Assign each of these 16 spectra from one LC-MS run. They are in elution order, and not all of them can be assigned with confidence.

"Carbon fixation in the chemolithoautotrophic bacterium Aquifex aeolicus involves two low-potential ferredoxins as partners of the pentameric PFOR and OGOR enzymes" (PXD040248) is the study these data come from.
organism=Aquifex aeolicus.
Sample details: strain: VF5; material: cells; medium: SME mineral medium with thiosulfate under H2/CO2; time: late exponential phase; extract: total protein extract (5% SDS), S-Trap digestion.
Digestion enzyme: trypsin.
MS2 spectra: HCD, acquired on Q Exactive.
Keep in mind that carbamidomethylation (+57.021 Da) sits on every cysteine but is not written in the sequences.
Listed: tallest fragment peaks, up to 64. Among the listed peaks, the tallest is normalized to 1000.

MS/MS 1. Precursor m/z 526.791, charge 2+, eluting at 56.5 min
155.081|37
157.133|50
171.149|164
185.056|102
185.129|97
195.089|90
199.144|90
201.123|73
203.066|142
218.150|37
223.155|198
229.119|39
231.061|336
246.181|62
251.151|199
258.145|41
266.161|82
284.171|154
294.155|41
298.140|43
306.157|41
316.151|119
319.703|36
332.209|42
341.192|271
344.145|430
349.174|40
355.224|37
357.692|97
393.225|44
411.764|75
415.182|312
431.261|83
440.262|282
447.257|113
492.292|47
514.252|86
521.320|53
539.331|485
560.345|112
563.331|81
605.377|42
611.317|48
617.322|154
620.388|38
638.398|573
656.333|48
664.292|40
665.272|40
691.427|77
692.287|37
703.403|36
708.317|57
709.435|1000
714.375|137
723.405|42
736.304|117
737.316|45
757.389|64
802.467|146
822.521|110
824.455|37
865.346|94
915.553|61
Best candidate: DDIAVVVGHK (firm, 99%)
Matched intensity: 65%
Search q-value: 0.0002
Cleavage: one end was not made by the enzyme
Peak annotations: 709.435 (y7), 638.398 (y6), 539.331 (y5), 344.145 (b3), 231.061 (b2), 415.182 (b4), 440.262 (y4), 341.192 (y3), 171.149 (int VV-CO), 284.171 (y2), 203.066 (a2), 316.151 (a3), 822.521 (y8), 185.129 (int IA), 195.089 (int GH), 199.144 (int VV), 514.252 (b5), 266.161 (y2-H2O), 411.764 (y8^2), 201.123 (int DI-CO), 157.133 (int IA-CO), 393.225 (int VVGH), 294.155 (int VGH), 229.119 (int DI), 355.224 (y7^2), 319.703 (y6^2)

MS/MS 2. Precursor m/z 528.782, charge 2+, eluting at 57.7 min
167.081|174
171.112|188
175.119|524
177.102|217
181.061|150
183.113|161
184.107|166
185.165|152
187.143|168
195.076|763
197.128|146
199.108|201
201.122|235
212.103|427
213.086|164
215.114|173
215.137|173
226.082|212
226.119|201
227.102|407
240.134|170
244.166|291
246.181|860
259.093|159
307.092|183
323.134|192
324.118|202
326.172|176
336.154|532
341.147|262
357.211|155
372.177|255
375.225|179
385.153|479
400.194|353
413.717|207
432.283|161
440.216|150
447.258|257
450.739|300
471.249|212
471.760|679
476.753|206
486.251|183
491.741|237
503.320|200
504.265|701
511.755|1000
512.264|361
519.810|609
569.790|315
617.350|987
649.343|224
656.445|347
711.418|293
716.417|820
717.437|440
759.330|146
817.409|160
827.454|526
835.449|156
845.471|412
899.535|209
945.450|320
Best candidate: NPEVIEEVK (firm, 99%)
Matched intensity: 40%
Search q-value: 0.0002
Cleavage: one end was not made by the enzyme
Peak annotations: 617.350 (y5), 246.181 (y2), 716.417 (y6), 195.076 (b2-NH3), 504.265 (y4), 471.760 (y8^2), 827.454 (y7-H2O), 212.103 (b2), 845.471 (y7), 341.147 (b3), 372.177 (int IEE), 324.118 (b3-NH3), 323.134 (b3-H2O), 486.251 (y4-H2O), 375.225 (y3), 326.172 (int PEV), 184.107 (a2), 357.211 (y3-H2O), 440.216 (b4)

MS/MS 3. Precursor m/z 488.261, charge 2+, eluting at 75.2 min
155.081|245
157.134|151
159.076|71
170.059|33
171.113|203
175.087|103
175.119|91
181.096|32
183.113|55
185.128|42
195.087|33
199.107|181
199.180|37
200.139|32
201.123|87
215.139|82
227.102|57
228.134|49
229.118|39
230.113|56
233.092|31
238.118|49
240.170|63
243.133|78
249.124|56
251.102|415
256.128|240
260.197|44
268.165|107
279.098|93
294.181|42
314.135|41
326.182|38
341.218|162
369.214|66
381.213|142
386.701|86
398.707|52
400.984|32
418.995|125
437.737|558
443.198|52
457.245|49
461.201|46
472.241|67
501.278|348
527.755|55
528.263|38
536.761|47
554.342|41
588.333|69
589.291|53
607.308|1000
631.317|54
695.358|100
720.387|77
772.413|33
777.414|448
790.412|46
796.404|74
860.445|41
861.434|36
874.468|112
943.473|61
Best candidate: TPGIPESFK (firm, 99%)
Matched intensity: 54%
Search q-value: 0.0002
Cleavage: one end was not made by the enzyme
Peak annotations: 607.308 (y5), 437.737 (y8^2), 777.414 (y7), 155.081 (int PG), 256.128 (b3), 171.113 (a2), 199.107 (b2), 341.218 (a4), 381.213 (y3), 874.468 (y8), 268.165 (int PGI), 720.387 (y6), 369.214 (b4), 227.102 (int PE), 228.134 (a3), 238.118 (b3-H2O), 461.201 (int PESF), 294.181 (y2), 314.135 (int PES), 181.096 (b2-H2O)

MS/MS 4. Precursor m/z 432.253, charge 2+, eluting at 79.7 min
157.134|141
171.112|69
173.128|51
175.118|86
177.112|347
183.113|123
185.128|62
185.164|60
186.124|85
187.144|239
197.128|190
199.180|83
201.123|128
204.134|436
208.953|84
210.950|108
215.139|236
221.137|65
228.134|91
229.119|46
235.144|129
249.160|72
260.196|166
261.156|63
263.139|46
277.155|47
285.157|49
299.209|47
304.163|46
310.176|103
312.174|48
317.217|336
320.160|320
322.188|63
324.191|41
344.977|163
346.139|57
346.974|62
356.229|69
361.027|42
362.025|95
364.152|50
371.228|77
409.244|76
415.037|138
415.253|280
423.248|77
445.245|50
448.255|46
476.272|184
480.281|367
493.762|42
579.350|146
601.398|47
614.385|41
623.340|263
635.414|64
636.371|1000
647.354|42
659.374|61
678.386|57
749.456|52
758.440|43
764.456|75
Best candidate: GGLGVYLGK (firm, 99%)
Matched intensity: 39%
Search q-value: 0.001
Cleavage: one end was not made by the enzyme
Peak annotations: 636.371 (y6), 204.134 (y2), 480.281 (y4), 317.217 (y3), 320.160 (int GVY), 579.350 (y5), 310.176 (y6-NH3^2), 228.134 (b3), 186.124 (y2-H2O), 423.248 (prec-H2O^2), 749.456 (y7), 285.157 (b4), 299.209 (y3-H2O)

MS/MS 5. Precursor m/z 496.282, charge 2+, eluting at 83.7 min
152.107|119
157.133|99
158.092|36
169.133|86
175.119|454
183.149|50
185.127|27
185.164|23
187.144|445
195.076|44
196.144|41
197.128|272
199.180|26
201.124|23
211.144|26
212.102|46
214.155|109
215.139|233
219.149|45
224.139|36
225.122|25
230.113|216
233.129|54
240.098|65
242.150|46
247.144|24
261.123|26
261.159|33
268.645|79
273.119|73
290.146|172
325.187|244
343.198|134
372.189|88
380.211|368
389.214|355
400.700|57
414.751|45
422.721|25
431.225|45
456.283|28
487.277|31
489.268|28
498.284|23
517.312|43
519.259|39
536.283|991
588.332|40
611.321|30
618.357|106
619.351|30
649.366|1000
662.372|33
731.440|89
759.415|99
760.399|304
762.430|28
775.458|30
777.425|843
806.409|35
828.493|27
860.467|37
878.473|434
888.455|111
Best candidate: LTQLFVDR (firm, 99%)
Matched intensity: 83%
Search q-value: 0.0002
Cleavage: one end was not made by the enzyme
Peak annotations: 649.366 (y5), 536.283 (y4), 777.425 (y6), 175.119 (y1), 187.144 (a2), 878.473 (y7), 380.211 (y6-H2O^2), 389.214 (y3), 760.399 (y6-NH3), 197.128 (b2-H2O), 325.187 (y5^2), 215.139 (b2), 230.113 (int TQ), 290.146 (y2), 343.198 (b3), 214.155 (int QL-CO), 759.415 (y6-H2O), 372.189 (y3-NH3), 268.645 (y4^2), 273.119 (y2-NH3), 242.150 (int QL), 212.102 (int TQ-H2O), 219.149 (int FV-CO), 431.225 (y7-NH3^2), 519.259 (y4-NH3), 860.467 (y7-H2O), 158.092 (y1-NH3), 261.159 (int LF), 487.277 (prec-H2O^2), 456.283 (b4), 247.144 (int FV)

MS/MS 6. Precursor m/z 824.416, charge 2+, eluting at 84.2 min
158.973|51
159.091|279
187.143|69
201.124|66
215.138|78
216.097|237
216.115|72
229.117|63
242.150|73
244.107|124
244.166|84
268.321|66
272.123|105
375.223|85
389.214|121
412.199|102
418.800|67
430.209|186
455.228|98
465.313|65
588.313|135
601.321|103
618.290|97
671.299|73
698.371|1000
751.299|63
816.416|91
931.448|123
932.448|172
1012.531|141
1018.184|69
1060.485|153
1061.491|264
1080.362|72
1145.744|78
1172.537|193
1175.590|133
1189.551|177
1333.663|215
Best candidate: SGAVGTYSNIPPEVEK (good, 90%)
Matched intensity: 44%
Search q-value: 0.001
Cleavage: one end was not made by the enzyme
Peak annotations: 698.371 (y6), 216.097 (b3), 1333.663 (y12), 932.448 (b10-H2O), 1012.531 (y9), 1175.590 (y10), 601.321 (y5), 455.228 (b6-H2O), 618.290 (b7-H2O), 375.223 (y3), 201.124 (int EV-CO), 229.117 (int EV)

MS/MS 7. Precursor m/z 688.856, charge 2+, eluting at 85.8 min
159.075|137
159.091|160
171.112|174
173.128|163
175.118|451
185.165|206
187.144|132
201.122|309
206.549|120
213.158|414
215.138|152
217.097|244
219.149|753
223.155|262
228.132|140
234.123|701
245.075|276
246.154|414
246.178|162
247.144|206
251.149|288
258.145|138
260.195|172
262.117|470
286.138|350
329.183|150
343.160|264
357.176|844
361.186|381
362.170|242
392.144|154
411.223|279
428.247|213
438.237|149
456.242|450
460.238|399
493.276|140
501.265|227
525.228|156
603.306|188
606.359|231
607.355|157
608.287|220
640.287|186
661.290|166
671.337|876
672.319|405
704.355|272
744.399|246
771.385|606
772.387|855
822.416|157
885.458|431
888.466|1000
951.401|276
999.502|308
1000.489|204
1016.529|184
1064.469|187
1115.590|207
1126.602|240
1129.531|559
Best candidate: NFVQPVSEDTIK (fair, 75%)
Peak annotations: 888.466 (y8), 772.387 (b7), 234.123 (a2), 262.117 (b2), 361.186 (b3), 999.502 (y9-NH3), 744.399 (a7), 1115.590 (y10), 1016.529 (y9), 260.195 (y2)

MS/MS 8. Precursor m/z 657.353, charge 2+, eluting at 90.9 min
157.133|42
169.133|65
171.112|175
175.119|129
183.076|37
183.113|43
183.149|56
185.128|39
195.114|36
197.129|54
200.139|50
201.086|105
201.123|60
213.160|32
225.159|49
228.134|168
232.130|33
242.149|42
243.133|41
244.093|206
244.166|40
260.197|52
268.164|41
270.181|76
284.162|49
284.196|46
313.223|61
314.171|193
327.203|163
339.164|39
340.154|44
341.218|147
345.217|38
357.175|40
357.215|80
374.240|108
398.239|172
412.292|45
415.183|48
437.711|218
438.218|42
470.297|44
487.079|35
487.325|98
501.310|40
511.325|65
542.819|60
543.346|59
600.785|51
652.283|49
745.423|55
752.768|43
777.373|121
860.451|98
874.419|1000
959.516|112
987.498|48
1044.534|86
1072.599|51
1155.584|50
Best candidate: AVVGLPGGCSIGAR (good, 90%)
Matched intensity: 39%
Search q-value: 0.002
Peak annotations: 874.419 (y9), 437.711 (y9^2), 171.112 (b2), 327.203 (b4), 175.119 (y1), 777.373 (y8), 1044.534 (y11), 270.181 (b3), 987.498 (y10), 242.149 (int IGA), 268.164 (int GLP)

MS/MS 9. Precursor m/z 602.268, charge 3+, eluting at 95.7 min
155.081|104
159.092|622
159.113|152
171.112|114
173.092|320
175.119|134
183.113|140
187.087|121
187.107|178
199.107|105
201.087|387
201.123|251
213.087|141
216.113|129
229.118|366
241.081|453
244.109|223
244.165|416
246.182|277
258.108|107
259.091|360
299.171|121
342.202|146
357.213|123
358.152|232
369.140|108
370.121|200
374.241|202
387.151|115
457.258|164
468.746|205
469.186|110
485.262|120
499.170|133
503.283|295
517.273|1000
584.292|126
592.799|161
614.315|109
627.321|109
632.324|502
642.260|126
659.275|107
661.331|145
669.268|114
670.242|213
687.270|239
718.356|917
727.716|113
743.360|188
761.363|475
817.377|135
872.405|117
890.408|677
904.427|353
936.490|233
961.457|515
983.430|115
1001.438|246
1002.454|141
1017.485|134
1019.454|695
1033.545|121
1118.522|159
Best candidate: AEENGWVEEEEEQVK (firm, 98%)
Matched intensity: 42%
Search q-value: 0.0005
Cleavage: one end was not made by the enzyme
Peak annotations: 1019.454 (y8), 890.408 (y7), 159.092 (imm. W), 632.324 (y5), 761.363 (y6), 201.087 (b2), 173.092 (a2), 503.283 (y4), 246.182 (y2), 1001.438 (y8-H2O), 687.270 (b6), 358.152 (int NGW), 670.242 (b6-NH3), 374.241 (y3), 743.360 (y6-H2O), 1118.522 (y9), 357.213 (y3-NH3), 872.405 (y7-H2O), 387.151 (int EEQ), 669.268 (b6-H2O), 614.315 (y5-H2O), 369.140 (int EEQ-H2O), 659.275 (a6)

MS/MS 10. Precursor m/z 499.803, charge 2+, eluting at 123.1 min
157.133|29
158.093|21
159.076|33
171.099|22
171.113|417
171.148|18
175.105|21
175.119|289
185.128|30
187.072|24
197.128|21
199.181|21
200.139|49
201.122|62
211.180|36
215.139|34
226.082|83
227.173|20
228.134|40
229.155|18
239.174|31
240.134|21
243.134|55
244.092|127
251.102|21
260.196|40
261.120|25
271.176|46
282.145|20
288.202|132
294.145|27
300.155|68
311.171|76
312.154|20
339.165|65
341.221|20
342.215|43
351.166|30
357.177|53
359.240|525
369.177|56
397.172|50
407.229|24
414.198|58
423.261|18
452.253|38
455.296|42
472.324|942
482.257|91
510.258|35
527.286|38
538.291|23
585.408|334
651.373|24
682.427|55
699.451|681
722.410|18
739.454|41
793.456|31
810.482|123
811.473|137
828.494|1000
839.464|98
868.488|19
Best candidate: GIENILALR (firm, 99%)
Matched intensity: 85%
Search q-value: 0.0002
Cleavage: one end was not made by the enzyme
Peak annotations: 828.494 (y7), 472.324 (y4), 699.451 (y6), 359.240 (y3), 171.113 (b2), 585.408 (y5), 175.119 (y1), 811.473 (y7-NH3), 288.202 (y2), 244.092 (int EN), 810.482 (y7-H2O), 226.082 (int EN-H2O), 300.155 (b3), 339.165 (int IEN-H2O), 414.198 (b4), 243.134 (int IE), 682.427 (y6-NH3), 357.177 (int IEN), 397.172 (b4-NH3), 200.139 (int NI-CO), 271.176 (y2-NH3), 342.215 (y3-NH3), 455.296 (y4-NH3), 228.134 (int NI), 527.286 (b5), 510.258 (b5-NH3), 215.139 (int IE-CO), 185.128 (int LA), 157.133 (int LA-CO), 158.093 (y1-NH3), 199.181 (int IL-CO), 227.173 (int IL), 341.221 (int NIL), 282.145 (b3-H2O)

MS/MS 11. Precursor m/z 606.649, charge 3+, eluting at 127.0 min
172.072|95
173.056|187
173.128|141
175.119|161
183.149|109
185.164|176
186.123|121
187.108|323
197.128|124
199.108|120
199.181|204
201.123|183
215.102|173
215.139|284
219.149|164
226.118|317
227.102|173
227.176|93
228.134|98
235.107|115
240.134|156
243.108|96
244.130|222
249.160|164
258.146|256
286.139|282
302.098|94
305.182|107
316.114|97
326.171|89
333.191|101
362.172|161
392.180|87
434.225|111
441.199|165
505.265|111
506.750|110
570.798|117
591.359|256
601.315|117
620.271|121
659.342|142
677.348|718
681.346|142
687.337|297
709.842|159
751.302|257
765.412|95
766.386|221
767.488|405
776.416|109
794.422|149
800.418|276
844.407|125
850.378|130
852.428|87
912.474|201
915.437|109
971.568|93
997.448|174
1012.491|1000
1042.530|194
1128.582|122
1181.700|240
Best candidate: FPEVDVIAGNVATAEGTK (good, 90%)
Matched intensity: 19%
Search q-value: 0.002
Cleavage: one end was not made by the enzyme
Peak annotations: 677.348 (y7), 687.337 (b6), 800.418 (b7), 244.130 (y5-H2O^2), 1042.530 (b10), 659.342 (y7-H2O), 505.265 (y5), 434.225 (y4), 776.416 (y8), 305.182 (y3)

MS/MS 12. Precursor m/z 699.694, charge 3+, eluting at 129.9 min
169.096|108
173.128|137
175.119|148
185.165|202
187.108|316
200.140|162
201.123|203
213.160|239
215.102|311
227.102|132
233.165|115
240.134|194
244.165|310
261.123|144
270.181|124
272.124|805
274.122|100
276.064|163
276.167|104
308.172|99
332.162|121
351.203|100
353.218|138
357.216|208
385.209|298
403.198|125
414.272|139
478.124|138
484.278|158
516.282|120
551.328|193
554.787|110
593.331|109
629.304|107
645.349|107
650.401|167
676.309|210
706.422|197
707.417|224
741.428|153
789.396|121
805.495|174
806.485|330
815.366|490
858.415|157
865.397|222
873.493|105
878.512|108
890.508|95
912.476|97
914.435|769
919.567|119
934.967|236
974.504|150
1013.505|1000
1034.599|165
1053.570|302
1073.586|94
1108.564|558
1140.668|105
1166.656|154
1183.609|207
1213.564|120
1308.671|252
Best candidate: YPAALCISIN(deam)DEVVHGLPK (good, 95%)
Matched intensity: 25%
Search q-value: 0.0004
Peak annotations: 1108.564 (y10), 244.165 (y2), 1308.671 (y12), 676.309 (b6), 240.134 (int PAA), 551.328 (y5), 650.401 (y6), 858.415 (b8-H2O), 261.123 (b2), 414.272 (y4), 353.218 (int PAAL), 403.198 (b4), 789.396 (b7), 332.162 (b3), 516.282 (b5), 554.787 (y10^2), 878.512 (y8), 276.167 (y5^2), 308.172 (int HGL)

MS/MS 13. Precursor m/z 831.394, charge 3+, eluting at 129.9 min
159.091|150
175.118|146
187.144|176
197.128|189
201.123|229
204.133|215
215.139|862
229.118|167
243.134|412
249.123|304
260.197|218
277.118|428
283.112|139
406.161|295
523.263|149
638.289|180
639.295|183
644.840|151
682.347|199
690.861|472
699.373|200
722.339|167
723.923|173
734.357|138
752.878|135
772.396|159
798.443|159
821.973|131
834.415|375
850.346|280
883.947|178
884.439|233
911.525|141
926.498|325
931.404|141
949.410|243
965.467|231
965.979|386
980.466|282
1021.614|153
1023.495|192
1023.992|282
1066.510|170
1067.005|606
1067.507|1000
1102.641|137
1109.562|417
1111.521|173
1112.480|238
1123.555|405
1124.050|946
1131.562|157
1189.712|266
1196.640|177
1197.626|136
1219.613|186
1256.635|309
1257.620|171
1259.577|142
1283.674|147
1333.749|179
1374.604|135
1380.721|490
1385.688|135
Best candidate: TTDTSQTDVYPSGNVQVFYELK (good, 90%)
Matched intensity: 21%
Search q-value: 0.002
Cleavage: one end was not made by the enzyme
Peak annotations: 1380.721 (y12), 690.861 (y12^2), 926.498 (y7), 850.346 (b8), 949.410 (b9), 1112.480 (b10), 260.197 (y2), 699.373 (y5), 682.347 (y5-NH3), 1196.640 (y10), 772.396 (y13^2), 798.443 (y6), 1283.674 (y11), 931.404 (b9-H2O)

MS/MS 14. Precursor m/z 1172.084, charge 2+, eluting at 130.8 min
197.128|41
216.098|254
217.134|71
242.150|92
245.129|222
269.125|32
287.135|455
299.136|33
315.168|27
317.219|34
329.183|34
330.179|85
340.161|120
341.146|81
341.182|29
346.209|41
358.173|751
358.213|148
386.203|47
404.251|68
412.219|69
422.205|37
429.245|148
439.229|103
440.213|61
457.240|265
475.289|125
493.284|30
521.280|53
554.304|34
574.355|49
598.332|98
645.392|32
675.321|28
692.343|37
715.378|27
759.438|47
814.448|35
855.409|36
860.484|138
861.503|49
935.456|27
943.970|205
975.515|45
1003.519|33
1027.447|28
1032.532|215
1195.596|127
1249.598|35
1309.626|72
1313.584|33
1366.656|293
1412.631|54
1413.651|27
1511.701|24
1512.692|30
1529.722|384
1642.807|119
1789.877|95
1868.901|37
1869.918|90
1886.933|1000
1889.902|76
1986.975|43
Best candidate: SQAAVPFIYGNYGDTNAVASGLK (firm, 99%)
Matched intensity: 88%
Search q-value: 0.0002
Cleavage: one end was not made by the enzyme
Peak annotations: 1886.933 (y18), 358.173 (b4), 287.135 (b3), 1529.722 (y15), 1366.656 (y14), 457.240 (b5), 216.098 (b2), 245.129 (int PF), 1032.532 (y11), 943.970 (y18^2), 358.213 (int PFI), 429.245 (a5), 860.484 (y9), 1195.596 (y12), 475.289 (y5), 340.161 (b4-H2O), 1642.807 (y16), 439.229 (b5-H2O), 1789.877 (y17), 242.150 (int AAV), 1869.918 (y18-NH3), 330.179 (a4), 341.146 (b4-NH3), 1309.626 (y13), 217.134 (int PF-CO), 404.251 (y4), 440.213 (b5-NH3), 521.280 (int PFIY), 574.355 (y6), 386.203 (int TNAV), 759.438 (y8), 975.515 (y10), 197.128 (int VP), 692.343 (int PFIYGN), 814.448 (b8), 329.183 (int AVAS), 317.219 (y3), 269.125 (b3-H2O), 645.392 (y7), 1512.692 (y15-NH3), 675.321 (y14-NH3^2), 315.168 (int VASG), 935.456 (y18-NH3^2), 1511.701 (y15-H2O)

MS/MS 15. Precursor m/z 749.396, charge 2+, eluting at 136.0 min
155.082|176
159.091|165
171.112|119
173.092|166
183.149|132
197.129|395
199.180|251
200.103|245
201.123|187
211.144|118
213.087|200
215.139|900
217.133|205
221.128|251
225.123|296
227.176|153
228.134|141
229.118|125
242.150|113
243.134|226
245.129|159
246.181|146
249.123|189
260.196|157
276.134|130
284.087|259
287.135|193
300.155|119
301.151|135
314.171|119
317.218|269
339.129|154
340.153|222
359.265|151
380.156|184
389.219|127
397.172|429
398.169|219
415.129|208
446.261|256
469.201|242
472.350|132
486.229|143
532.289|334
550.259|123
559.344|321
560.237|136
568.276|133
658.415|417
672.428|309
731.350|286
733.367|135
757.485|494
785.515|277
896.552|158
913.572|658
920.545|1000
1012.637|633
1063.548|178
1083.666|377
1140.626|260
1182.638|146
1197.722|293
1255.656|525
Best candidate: ELN(deam)GYYVVLEGLK (firm, 99%)
Matched intensity: 37%
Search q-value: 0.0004
Peak annotations: 920.545 (y8), 215.139 (a2), 1255.656 (y11), 757.485 (y7), 397.172 (b4-H2O), 658.415 (y6), 559.344 (y5), 225.123 (b2-H2O), 317.218 (y3), 1140.626 (y10), 446.261 (y4), 243.134 (b2), 340.153 (b3-H2O), 260.196 (y2), 560.237 (b5-H2O), 300.155 (int LEG)

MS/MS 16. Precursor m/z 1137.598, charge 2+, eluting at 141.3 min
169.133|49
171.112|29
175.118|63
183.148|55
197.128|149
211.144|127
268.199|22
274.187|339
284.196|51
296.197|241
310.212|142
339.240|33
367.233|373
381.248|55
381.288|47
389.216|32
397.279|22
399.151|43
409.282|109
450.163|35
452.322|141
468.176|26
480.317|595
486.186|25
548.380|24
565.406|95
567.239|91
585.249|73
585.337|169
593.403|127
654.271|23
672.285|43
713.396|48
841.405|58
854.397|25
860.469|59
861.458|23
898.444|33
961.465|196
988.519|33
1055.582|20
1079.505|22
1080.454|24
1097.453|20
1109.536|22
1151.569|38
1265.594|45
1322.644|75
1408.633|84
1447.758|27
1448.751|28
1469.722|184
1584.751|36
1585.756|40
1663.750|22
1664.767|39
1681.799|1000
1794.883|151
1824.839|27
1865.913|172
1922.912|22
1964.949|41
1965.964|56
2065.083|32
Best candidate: IPVVALPDFGNYQFQPVDVR (firm, 99%)
Matched intensity: 80%
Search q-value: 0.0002
Cleavage: one end was not made by the enzyme
Peak annotations: 1681.799 (y14), 480.317 (b5), 367.233 (int PVVA), 274.187 (y2), 296.197 (int PVV), 1469.722 (y12), 1865.913 (y16), 585.337 (y5), 1794.883 (y15), 197.128 (int PV), 310.212 (b3), 452.322 (a5), 211.144 (b2), 593.403 (b6), 409.282 (b4), 565.406 (a6), 1322.644 (y11), 175.118 (y1), 860.469 (y7), 841.405 (y14^2), 381.248 (int VALP), 183.148 (a2), 284.196 (int VAL), 169.133 (int PV-CO), 713.396 (y6), 381.288 (a4), 1585.756 (y13 isotope), 1664.767 (y14-NH3), 1151.569 (y9), 1584.751 (y13), 988.519 (y8), 389.216 (y3), 171.112 (int VA)